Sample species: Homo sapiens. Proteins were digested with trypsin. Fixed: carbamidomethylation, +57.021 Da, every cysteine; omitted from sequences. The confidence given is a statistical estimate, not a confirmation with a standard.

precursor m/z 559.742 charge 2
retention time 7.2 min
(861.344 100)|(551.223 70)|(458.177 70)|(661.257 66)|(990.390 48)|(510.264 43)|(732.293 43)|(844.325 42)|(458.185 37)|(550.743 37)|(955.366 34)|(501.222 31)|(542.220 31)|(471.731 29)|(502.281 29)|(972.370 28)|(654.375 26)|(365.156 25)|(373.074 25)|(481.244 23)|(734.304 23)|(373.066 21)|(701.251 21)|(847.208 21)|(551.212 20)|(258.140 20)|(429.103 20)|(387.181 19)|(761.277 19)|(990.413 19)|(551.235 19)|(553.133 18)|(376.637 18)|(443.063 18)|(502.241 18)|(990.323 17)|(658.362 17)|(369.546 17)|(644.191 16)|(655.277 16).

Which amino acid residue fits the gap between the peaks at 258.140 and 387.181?
The difference is 129.041, which corresponds to glutamate (E), residue mass 129.043.

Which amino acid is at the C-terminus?
Lysine, written K.

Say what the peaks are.
ion	m/z
y5	661.257
y6 +A	732.293
y7 +E	861.344
y8 +E	990.390
b2 +KE	258.140
b3 +E	387.181
b8	972.370
y7-NH3	844.325
precursor-H2O++	550.743
precursor-NH3++	551.223

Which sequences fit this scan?
KEEAAEY(ph)AK - secure, 99%

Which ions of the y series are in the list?
y5, y6, y7 and y8.

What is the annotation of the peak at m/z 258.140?
m/z 258.140 = b2; the first 2 residues (KE), charge 1+.

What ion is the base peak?
The peak at m/z 861.344 is assigned to y7, which represents the last 7 residues (EAAEYAK), charge 1+.